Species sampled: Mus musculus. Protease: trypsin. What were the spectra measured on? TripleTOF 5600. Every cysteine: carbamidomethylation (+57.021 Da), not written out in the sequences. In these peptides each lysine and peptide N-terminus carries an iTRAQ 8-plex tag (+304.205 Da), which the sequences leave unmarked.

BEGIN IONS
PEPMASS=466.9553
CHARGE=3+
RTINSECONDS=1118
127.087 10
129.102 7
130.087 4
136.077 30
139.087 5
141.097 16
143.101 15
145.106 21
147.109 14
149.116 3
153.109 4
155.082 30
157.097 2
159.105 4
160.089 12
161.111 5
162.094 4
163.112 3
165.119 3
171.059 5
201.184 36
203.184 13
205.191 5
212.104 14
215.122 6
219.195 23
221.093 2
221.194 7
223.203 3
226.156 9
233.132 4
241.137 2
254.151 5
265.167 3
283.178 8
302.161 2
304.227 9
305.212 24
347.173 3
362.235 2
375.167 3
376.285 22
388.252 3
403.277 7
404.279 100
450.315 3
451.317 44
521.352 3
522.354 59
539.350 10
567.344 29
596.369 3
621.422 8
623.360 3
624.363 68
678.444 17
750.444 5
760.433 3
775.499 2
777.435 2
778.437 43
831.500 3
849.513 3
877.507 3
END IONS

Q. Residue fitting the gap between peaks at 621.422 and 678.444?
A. The interval measures 57.022 and matches glycine (G), residue mass 57.021.

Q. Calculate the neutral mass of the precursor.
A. It comes to 1397.844 Da, via (m/z − 1.00728) × 3.

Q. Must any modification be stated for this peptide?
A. Modifications to report: none.

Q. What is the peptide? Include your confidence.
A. VYGPGVAK, confident, 99%

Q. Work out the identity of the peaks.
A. {"127.087": "int GP-CO", "129.102": "int GV-CO", "136.077": "Y immonium", "155.082": "int GP", "157.097": "int GV", "212.104": "int GPG", "221.093": "int YG", "254.151": "int PGV", "305.212": "whole tag", "375.167": "int YGPG", "376.285": "a1+", "388.252": "y5++", "404.279": "b1+", "451.317": "y1+", "522.354": "y2+", "539.350": "a2+", "567.344": "b2+", "596.369": "a3+", "621.422": "y3+", "624.363": "b3+", "678.444": "y4+", "750.444": "a5+", "760.433": "b5-H2O+", "775.499": "y5+", "778.437": "b5+", "849.513": "a6+", "877.507": "b6+"}